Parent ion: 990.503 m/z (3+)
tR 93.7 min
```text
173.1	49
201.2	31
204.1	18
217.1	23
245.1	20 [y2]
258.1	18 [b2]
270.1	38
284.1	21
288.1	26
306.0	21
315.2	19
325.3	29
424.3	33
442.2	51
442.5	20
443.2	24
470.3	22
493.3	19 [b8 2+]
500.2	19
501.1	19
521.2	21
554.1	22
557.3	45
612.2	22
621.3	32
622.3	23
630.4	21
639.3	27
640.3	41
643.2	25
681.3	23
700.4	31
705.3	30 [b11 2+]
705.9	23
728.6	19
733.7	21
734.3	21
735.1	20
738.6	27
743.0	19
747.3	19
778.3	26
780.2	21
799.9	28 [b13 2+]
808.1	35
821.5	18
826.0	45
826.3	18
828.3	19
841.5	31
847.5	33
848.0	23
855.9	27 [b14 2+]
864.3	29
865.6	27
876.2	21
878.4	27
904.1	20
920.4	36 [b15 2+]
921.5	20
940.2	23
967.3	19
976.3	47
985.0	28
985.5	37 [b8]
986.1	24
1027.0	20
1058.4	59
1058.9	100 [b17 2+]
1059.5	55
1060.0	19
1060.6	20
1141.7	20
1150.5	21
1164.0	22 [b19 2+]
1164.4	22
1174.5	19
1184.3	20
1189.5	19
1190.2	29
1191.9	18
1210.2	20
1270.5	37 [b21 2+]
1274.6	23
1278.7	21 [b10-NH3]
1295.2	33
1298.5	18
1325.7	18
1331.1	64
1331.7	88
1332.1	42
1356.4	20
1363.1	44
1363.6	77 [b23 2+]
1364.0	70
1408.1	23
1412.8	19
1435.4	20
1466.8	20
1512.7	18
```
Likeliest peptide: RTLRDIETFYNTSIEEM[Oxidation]PLNVADLI
Estimated probability: 99%
Runners-up: nothing close
PTMs: oxidation on M17; Molecular formula: C130H209N33O44S; Matched intensity: 16%; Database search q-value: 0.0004; Source protein: Eukaryotic initiation factor 4A-I (EIF4A1, P60842); Protein's organism: Homo sapiens

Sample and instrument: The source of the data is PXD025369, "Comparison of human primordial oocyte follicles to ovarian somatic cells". In terms of species, the sample is from Homo sapiens. Recorded for this sample: clinical group: ovarian surgery patients. Cleaved with trypsin. These are HCD spectra acquired on Orbitrap Eclipse. Fragment tolerance: 0.5 m/z.